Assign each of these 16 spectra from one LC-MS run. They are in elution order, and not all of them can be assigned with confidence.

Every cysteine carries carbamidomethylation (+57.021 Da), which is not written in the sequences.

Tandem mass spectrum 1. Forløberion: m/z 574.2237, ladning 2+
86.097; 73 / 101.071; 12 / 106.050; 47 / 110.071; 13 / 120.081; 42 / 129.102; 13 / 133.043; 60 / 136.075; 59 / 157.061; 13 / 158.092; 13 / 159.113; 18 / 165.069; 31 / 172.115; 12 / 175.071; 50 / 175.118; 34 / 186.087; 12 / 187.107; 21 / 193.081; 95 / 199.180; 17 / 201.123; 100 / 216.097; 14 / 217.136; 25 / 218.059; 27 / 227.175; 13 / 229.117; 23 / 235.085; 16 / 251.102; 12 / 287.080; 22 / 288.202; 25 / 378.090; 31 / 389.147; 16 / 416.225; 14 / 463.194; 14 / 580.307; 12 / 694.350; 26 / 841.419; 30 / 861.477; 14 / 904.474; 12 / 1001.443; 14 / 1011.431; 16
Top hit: DLCGCYSVSS
ID confidence: uncertain, 50%
Assigned peaks: {"86.097": "imm. L/I", "106.050": "y1", "133.043": "imm. C(cam)", "136.075": "imm. Y", "159.113": "internal-SV-CO", "175.071": "y2-H2O", "187.107": "internal-SV", "193.081": "y2", "201.123": "a2", "218.059": "internal-CG", "229.117": "b2", "251.102": "internal-YS", "378.090": "internal-CGC", "389.147": "b3"}

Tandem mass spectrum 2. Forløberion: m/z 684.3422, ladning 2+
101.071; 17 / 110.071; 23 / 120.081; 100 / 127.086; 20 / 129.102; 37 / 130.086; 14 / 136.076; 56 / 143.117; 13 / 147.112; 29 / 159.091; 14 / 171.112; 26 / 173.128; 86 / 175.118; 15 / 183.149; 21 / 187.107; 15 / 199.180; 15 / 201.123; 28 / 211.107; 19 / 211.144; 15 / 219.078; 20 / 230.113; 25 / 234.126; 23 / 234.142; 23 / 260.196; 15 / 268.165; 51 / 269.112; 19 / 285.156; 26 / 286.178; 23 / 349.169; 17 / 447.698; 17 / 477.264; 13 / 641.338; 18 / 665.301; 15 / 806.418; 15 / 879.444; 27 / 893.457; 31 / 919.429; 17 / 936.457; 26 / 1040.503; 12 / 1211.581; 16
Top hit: no confident match

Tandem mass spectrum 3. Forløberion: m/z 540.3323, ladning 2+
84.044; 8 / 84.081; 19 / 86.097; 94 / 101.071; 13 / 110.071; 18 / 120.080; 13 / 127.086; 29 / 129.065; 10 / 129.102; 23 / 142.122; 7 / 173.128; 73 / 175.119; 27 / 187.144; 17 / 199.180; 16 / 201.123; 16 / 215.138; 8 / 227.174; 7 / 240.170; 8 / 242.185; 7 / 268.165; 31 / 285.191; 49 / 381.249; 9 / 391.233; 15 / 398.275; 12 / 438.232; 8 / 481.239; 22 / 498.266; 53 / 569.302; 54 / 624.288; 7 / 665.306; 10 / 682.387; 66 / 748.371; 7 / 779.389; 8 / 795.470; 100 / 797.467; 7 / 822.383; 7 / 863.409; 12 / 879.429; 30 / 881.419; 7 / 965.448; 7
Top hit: none found

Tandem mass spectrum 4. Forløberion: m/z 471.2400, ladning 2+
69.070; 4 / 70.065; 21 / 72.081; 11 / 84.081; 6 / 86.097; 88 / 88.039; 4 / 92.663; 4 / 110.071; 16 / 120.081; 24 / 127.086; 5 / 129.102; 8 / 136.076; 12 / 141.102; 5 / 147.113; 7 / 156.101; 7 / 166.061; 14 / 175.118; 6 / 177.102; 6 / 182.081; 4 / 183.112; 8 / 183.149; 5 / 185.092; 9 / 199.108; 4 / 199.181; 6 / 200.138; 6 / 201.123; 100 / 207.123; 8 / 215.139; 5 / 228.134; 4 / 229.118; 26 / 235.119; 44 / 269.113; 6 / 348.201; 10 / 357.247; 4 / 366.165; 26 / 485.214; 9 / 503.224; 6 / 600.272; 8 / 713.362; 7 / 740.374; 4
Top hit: DIIPHPSY
ID confidence: secure, 99%
Share of listed intensity explained: 73%
Assigned peaks: {"70.065": "imm. P", "86.097": "imm. L/I", "88.039": "a1", "110.071": "imm. H", "136.076": "imm. Y", "182.081": "y1", "185.092": "internal-PS", "201.123": "a2", "207.123": "internal-PH-CO", "229.118": "b2", "235.119": "internal-PH", "269.113": "y2", "348.201": "internal-IPH", "366.165": "y3", "485.214": "y4-H2O", "503.224": "y4", "600.272": "y5", "713.362": "y6"}

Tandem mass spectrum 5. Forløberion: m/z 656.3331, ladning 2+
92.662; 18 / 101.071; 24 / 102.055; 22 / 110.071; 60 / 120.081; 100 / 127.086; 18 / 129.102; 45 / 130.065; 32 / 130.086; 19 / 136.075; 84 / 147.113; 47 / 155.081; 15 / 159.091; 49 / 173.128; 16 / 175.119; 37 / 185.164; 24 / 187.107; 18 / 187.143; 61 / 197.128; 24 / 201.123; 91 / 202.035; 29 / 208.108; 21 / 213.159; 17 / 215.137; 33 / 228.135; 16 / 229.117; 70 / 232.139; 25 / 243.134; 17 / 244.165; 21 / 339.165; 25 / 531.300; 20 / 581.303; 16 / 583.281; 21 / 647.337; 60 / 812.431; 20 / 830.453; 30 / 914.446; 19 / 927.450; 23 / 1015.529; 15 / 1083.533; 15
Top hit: not identified

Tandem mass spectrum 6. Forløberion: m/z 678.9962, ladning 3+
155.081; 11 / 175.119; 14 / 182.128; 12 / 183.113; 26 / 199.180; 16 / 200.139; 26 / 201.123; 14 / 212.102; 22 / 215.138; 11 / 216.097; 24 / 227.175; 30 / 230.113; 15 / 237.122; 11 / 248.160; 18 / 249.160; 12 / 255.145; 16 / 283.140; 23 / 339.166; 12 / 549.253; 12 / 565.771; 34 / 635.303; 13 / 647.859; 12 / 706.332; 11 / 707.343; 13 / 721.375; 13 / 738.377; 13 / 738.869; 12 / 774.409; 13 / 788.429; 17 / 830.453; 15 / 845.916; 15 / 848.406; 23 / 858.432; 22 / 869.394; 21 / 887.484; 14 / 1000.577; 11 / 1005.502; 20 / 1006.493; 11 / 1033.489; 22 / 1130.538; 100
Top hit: no peptide assigned

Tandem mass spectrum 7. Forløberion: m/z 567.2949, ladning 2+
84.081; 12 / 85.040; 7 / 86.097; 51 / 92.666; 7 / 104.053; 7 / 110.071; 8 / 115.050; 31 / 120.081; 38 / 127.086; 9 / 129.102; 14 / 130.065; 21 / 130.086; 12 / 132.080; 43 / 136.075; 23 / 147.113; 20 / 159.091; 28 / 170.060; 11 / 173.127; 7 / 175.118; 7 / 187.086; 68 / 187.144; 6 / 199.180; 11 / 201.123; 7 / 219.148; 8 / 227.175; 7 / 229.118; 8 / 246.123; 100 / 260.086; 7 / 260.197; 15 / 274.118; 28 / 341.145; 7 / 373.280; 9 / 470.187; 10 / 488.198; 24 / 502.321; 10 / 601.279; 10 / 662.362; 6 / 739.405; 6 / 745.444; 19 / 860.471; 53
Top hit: SWN[+0.9840]GSVEILK
ID confidence: secure, 99%
Share of listed intensity explained: 53%
Assigned peaks: {"84.081": "imm. K-NH3", "86.097": "imm. L/I", "129.102": "y1-H2O", "130.086": "y1-NH3", "147.113": "y1", "159.091": "imm. W", "199.180": "internal-IL-CO", "201.123": "internal-VE-CO", "227.175": "internal-IL", "229.118": "internal-VE", "246.123": "a2", "260.086": "internal-N[+0.9840]GS", "260.197": "y2", "274.118": "b2", "373.280": "y3", "502.321": "y4", "745.444": "y7", "860.471": "y8"}

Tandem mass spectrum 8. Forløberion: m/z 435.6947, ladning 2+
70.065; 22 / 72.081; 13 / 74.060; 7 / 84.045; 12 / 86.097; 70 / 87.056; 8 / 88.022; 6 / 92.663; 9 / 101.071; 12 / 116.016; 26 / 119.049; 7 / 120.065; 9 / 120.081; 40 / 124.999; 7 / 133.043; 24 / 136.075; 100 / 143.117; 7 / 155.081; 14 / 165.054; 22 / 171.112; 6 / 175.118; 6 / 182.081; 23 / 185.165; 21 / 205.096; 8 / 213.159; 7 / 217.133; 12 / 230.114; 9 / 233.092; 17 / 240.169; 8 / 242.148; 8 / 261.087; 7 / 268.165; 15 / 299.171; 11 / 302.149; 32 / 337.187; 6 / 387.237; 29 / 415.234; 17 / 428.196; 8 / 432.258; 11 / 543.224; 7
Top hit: unassigned

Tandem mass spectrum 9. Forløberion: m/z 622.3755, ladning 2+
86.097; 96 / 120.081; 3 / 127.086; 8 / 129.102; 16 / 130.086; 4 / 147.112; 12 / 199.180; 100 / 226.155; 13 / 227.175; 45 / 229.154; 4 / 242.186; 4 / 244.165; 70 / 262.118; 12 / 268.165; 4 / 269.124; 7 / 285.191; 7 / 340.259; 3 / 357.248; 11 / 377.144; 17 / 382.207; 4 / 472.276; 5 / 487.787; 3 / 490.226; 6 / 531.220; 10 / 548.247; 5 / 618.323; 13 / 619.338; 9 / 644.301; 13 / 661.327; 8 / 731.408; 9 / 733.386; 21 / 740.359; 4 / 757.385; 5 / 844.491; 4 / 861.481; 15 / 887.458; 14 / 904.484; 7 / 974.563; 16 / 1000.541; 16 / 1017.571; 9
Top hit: IIIK[+43.0058]NFDIPK
ID confidence: probable, 90%
Share of listed intensity explained: 79%
Assigned peaks: {"86.097": "imm. L/I", "120.081": "imm. F", "129.102": "y1-H2O", "130.086": "y1-NH3", "147.112": "y1", "199.180": "a2", "226.155": "y2-H2O", "227.175": "b2", "244.165": "y2", "262.118": "internal-NF", "285.191": "internal-IK[+43.0058]", "340.259": "b3", "357.248": "y3", "377.144": "internal-NFD", "472.276": "y4", "490.226": "internal-NFDI", "548.247": "internal-K[+43.0058]NFD", "619.338": "y5", "733.386": "y6", "887.458": "y7-NH3", "904.484": "y7", "1000.541": "y8-NH3", "1017.571": "y8"}

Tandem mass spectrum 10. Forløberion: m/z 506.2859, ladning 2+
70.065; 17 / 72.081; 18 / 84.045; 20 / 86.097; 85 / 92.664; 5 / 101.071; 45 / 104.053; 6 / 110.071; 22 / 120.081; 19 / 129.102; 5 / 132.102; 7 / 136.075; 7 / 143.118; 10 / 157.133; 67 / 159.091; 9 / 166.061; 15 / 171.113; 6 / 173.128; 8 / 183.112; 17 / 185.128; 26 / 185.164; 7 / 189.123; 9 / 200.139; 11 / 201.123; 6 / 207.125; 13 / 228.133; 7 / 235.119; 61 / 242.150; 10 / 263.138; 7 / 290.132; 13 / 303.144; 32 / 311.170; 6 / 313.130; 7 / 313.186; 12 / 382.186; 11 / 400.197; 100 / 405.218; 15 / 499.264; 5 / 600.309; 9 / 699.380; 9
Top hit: ALQVTVPHF
ID confidence: secure, 99%
Share of listed intensity explained: 85%
Assigned peaks: {"70.065": "imm. P", "72.081": "imm. V", "84.045": "imm. Q-NH3", "86.097": "imm. L/I", "101.071": "imm. Q", "110.071": "imm. H", "120.081": "imm. F", "157.133": "a2", "173.128": "internal-VT-CO", "183.112": "internal-VT-H2O", "185.128": "b2", "200.139": "internal-QV-CO", "201.123": "internal-VT", "207.125": "internal-PH-CO", "228.133": "internal-QV", "235.119": "internal-PH", "242.150": "internal-LQ", "303.144": "y2", "313.186": "b3", "382.186": "y3-H2O", "400.197": "y3", "405.218": "y7-H2O^2", "499.264": "y4", "600.309": "y5", "699.380": "y6"}

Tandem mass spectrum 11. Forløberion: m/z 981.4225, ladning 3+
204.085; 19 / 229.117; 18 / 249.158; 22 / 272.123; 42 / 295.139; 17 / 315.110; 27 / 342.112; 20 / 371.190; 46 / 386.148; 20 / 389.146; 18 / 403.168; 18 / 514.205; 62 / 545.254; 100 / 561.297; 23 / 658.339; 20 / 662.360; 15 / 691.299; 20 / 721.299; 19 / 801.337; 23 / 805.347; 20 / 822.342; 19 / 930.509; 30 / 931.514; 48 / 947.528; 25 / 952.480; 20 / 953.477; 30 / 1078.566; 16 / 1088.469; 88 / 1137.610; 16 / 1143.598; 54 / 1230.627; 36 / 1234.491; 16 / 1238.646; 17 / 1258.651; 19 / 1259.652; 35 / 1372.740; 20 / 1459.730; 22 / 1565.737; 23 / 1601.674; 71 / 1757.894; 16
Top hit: DLCGCYSVSSVLPGCAQPWNHGETFT
ID confidence: uncertain, 60%
Assigned peaks: {"229.117": "b2", "315.110": "internal-PGC", "386.148": "internal-PGCA", "389.146": "b3", "514.205": "internal-PGCAQ", "691.299": "y6", "721.299": "internal-PWNHGE", "801.337": "y14^2", "805.347": "y7", "1088.469": "y9", "1601.674": "y14"}

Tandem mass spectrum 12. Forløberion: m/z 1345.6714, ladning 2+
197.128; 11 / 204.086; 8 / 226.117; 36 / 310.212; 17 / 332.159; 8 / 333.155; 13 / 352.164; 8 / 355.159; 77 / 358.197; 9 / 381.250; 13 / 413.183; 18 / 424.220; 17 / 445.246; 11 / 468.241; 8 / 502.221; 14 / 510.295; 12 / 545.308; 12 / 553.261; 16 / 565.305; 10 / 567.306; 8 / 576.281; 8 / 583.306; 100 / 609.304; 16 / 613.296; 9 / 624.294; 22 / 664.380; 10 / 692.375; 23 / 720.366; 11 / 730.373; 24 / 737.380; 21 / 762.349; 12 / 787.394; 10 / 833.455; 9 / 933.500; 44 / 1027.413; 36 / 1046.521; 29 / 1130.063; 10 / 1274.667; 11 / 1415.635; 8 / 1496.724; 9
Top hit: EKSAIYQLEEEYENLLKASFER picked at isotope +1
ID confidence: uncertain, 55%
Assigned peaks: {"609.304": "y5", "692.375": "b6", "720.366": "y6-NH3", "737.380": "y6", "833.455": "y7-NH3", "933.500": "b8"}

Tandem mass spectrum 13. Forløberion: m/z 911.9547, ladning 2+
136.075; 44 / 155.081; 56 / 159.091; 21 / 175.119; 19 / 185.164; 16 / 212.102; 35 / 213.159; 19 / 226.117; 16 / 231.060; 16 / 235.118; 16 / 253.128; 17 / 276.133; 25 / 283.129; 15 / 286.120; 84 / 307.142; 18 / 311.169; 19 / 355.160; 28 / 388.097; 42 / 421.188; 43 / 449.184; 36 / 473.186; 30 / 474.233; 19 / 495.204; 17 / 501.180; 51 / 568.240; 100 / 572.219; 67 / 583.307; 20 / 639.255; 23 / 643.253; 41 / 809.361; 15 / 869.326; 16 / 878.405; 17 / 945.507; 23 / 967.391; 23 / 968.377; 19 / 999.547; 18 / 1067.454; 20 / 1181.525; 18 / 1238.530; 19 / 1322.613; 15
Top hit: LVFQQDTLPNVPGMYT
ID confidence: favoured, 65%
Assigned peaks: {"136.075": "imm. Y", "185.164": "a2", "213.159": "b2", "283.129": "y2", "286.120": "internal-PGM", "311.169": "internal-PNV", "449.184": "internal-PGMY", "568.240": "y5", "878.405": "y8", "945.507": "b8"}

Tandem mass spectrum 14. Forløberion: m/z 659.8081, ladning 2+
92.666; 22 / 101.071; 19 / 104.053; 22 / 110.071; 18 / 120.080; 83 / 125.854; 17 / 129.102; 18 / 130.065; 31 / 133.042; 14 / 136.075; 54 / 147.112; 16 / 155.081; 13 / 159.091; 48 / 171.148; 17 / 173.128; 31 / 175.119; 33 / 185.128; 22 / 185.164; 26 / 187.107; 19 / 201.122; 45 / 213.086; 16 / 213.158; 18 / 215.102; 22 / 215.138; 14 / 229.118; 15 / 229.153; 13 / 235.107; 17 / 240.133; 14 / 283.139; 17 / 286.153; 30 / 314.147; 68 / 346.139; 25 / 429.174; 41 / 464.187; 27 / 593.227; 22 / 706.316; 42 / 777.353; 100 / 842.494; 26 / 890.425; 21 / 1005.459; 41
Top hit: [+27.9949]-WVDIALECER
ID confidence: probable, 90%
Share of listed intensity explained: 53%
Assigned peaks: {"133.042": "imm. C(cam)", "159.091": "imm. W", "175.119": "y1", "185.128": "internal-IA", "187.107": "internal-VD-CO", "201.122": "internal-DI-CO", "215.102": "internal-VD", "229.118": "internal-DI", "286.153": "a2", "314.147": "b2", "429.174": "b3", "464.187": "y3", "593.227": "y4", "706.316": "y5", "777.353": "y6", "890.425": "y7", "1005.459": "y8"}

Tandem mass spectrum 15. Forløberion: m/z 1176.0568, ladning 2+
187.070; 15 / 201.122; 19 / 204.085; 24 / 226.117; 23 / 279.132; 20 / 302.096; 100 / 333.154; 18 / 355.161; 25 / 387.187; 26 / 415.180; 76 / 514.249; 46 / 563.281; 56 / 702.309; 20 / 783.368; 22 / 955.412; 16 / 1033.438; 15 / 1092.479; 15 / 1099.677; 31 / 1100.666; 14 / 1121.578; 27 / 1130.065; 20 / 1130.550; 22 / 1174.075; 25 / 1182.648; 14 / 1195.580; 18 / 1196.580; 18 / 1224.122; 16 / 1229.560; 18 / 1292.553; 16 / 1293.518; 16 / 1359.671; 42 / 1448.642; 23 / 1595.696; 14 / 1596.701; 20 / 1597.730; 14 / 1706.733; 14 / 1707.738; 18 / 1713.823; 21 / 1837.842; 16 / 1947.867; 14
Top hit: DADIVIQFGVAEHGDGYPFDGK picked at isotope +1
ID confidence: secure, 98%
Share of listed intensity explained: 50%
Assigned peaks: {"187.070": "b2", "302.096": "b3", "333.154": "internal-QFG", "387.187": "a4", "415.180": "b4", "514.249": "b5", "563.281": "y5", "783.368": "y7", "955.412": "y9", "1092.479": "y10", "1292.553": "y12", "1448.642": "y14", "1595.696": "y15", "1596.701": "y15 isotope", "1706.733": "y16-NH3", "1707.738": "y16-NH3 isotope"}

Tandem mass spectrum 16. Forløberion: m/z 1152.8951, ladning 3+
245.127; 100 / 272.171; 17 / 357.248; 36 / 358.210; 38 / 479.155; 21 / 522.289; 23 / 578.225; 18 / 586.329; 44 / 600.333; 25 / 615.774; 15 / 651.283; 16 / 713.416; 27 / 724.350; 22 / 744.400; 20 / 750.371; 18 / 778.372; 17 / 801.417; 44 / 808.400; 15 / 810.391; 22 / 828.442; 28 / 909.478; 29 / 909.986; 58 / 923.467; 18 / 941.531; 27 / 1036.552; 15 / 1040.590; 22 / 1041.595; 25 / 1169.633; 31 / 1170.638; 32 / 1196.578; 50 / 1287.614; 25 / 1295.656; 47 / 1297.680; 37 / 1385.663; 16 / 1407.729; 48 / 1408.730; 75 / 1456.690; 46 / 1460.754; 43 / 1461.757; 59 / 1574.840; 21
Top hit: WQGAQSTQDEVAASAILTAQLDEELGGTPVQSR
ID confidence: uncertain, 60%
Assigned peaks: {"245.127": "y2-NH3", "586.329": "y5", "744.400": "y7", "801.417": "y8", "1287.614": "y12"}

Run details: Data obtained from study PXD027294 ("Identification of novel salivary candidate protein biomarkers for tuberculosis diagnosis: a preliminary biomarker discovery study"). The sample analysed here came from Homo sapiens. Saliva from people presenting with symptoms suggestive of tuberculosis was profiled by label-free shotgun proteomics to find candidate diagnostic protein biomarkers. Eleven confirmed TB cases were age-matched with eleven patients with other respiratory diseases, and pooled TB and non-TB samples were also run. Recorded for this sample: material: saliva. Cleavage enzyme: trypsin. These are HCD spectra acquired on Q Exactive.